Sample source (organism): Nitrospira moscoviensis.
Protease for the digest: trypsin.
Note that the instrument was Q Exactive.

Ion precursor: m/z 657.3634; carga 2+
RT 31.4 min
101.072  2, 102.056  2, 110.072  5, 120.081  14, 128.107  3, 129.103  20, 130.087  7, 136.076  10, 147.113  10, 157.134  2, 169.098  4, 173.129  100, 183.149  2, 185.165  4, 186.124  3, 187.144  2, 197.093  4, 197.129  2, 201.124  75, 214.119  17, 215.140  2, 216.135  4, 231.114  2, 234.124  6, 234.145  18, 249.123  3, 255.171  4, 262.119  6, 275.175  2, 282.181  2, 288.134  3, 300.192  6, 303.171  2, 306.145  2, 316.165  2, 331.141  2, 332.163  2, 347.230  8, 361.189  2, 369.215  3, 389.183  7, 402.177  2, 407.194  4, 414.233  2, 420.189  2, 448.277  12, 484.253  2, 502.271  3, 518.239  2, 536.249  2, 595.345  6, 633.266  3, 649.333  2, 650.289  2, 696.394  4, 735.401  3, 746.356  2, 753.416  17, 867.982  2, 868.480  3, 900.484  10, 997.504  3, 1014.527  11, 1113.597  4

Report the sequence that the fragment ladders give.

The precursor ion (m/z 657.3634, charge 2+) has a neutral mass of 1312.712 Da.

Start at 19.018 (water plus a proton) and follow the y series from the C-terminus:
y1 147.113: +128.095 = K
y2 234.145: +87.032 = S
y3 347.230: +113.085 = L/I
y4 448.277: +101.047 = T
y5 595.345: +147.068 = F
y6 696.394: +101.049 = T
y7 753.416: +57.022 = G
y8 900.484: +147.068 = F
y9 1014.527: +114.043 = N
y10 1113.597: +99.070 = V
Intact peptide (MH+) less the final y ion: 200.12 = a gap that may be L/I + S, or T + V (this step gives no order)

b ladder (N-terminus first), start = proton (1.007):
b2 201.124: +200.117 = a gap that may be L/I + S, or T + V (this step gives no order)
b3 300.192: +99.068 = V
b4 414.233: +114.041 = N

These steps get as far as {200.117}VNFGTFTLSK, leaving the gaps open. Leu and Ile weigh the same, so both are written L.

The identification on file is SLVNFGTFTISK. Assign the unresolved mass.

SL weighs 200.116, for the gap of 200.117.
Peptide mass: 1312.703 Da (calculated).

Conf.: confident
Fragment ions:
imm. F	120.081
y1-H2O	129.103
y1-NH3	130.087
y1	147.113
a2	173.129
internal VN-CO	186.124
internal TI-CO	187.144
internal TI-H2O	197.129
b2	201.124
internal VN	214.119
internal TI	215.140
y2-H2O	216.135
internal TF-H2O	231.114
internal NF-CO	234.124
y2	234.145
internal TF	249.123
internal NF	262.119
b3-H2O	282.181
internal FGT-H2O	288.134
b3	300.192
internal FGT	306.145
y3	347.230
internal VNF	361.189
internal GTFT	407.194
b4	414.233
internal NFGT	420.189
y4	448.277
y5	595.345
y6	696.394
y7-H2O	735.401
y7	753.416
y8	900.484
y9-NH3	997.504
y9	1014.527
y10	1113.597